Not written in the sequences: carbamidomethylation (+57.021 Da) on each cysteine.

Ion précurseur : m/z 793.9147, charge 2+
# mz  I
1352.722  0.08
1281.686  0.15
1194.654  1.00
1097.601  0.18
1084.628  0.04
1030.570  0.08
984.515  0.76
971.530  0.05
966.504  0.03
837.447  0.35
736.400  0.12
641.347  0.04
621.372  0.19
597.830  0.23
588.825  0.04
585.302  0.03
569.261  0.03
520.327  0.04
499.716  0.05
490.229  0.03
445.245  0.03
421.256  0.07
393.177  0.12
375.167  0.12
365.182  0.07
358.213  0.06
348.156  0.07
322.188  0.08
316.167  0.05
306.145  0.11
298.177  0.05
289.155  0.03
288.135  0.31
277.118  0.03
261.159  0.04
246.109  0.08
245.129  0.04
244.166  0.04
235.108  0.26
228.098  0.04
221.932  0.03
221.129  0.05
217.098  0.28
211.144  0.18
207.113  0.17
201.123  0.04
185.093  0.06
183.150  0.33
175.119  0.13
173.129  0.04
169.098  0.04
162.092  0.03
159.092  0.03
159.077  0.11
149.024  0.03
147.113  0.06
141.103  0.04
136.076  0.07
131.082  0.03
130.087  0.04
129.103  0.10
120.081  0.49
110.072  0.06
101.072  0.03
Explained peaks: immonium F 120.081 | int. SA-CO 131.082 | int. SA 159.077 | int. TV-CO 173.129 | y1+ 175.119 | int. PI-CO 183.150 | int. SP 185.093 | int. TV 201.123 | a2+ 207.113 | int. PI 211.144 | b2-H2O+ 217.098 | int. SAS-H2O 228.098 | b2+ 235.108 | int. SAS 246.109 | int. IF 261.159 | b3-H2O+ 288.135 | int. SPI 298.177 | b3+ 306.145 | y2+ 322.188 | int. PIF 358.213 | a4+ 365.182 | b4-H2O+ 375.167 | b4+ 393.177 | y3+ 421.256 | int. SPIF 445.245 | b5+ 490.229 | y4+ 520.327 | b6-H2O+ 585.302 | y10-H2O++ 588.825 | y10++ 597.830 | y5+ 621.372 | y11++ 641.347 | y6+ 736.400 | y7+ 837.447 | y8-H2O+ 966.504 | y8+ 984.515 | y9+ 1097.601 | y10+ 1194.654 | y11+ 1281.686 | y12+ 1352.722
Best hit: FSASPIFTDTVVFR
Confidence: very strong
Modifications: none; Elemental formula: C75H111N17O21; Backbone bonds with an ion: 12 of 13; Precursor neutral mass: 1585.815 Da; Order not fixed by the main ion series: F1-S2

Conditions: Sample species: Homo sapiens. Experimental condition: material: bladder tissue; method: LC-MS/MS, Q Exactive HF. Fragmentation used: HCD.